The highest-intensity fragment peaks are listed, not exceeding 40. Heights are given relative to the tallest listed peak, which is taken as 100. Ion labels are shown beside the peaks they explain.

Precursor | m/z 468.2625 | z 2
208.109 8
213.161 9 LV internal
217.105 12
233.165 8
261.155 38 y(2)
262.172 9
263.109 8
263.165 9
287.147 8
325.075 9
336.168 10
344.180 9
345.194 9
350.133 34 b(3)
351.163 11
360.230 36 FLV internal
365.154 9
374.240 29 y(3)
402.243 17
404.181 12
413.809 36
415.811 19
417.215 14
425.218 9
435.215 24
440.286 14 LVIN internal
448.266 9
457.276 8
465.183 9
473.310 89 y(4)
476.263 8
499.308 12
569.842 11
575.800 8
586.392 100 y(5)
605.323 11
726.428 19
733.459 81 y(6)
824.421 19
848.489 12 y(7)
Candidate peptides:
- SDFLVINK	0.99
Modifications: none
Elemental formula: C43H70N10O13
Calculated mass: 934.5124 Da
Precursor mass error: -2.1 ppm
Explained intensity: 55%
Cleavages seen: 6 of 7
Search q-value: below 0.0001
Protein match: Urease accessory protein UreG 1 (ureG1, P0C856)
Neutral mass: 934.510 Da

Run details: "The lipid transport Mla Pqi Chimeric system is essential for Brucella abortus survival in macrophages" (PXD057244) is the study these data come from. The material is from Brucella abortus. Cleavage enzyme: trypsin. Acquisition was done on timsTOF Pro.